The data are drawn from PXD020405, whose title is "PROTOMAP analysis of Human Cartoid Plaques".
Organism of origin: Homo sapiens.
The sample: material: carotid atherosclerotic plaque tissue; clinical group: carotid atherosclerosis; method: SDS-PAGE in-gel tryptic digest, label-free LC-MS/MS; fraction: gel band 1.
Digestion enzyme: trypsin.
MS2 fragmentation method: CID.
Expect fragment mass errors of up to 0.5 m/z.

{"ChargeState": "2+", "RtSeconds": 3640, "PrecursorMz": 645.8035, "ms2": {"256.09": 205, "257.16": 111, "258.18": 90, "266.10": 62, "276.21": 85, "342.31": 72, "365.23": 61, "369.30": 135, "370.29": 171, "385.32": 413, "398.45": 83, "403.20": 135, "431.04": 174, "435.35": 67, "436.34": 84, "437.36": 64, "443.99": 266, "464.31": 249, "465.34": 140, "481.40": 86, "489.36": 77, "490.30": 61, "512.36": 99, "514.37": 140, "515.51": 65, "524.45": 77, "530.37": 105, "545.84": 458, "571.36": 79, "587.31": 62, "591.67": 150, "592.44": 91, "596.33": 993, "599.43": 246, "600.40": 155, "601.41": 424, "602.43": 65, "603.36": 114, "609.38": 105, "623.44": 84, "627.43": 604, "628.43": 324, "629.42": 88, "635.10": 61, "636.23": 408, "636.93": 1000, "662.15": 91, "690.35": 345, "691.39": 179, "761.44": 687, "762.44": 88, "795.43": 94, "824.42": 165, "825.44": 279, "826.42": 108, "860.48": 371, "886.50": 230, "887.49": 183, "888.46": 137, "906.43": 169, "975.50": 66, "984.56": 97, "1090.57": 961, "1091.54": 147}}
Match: VTN[+0.9840]DVC[+57.0215]SEPLR, 99%
Modified residues: deamidation on N3 and carbamidomethylation on C6; Error: +0.2 ppm; Intensity explained: 52%; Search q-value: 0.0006; Measured neutral mass: 1289.592 Da
Interpreted peaks:
636.93,prec-H2O²⁺
596.33,y10²⁺
1090.57,y9
761.44,y6
545.84,y9²⁺
601.41,y5
385.32,y3
860.48,y7
690.35,b6
691.39,b6 iso1
906.43,b8
1091.54,y9 iso1
514.37,y4
403.20,a4
530.37,b5
512.36,b5-H2O
762.44,y6 iso1
515.51,y4 iso1
602.43,y5 iso1
587.31,y10-H2O²⁺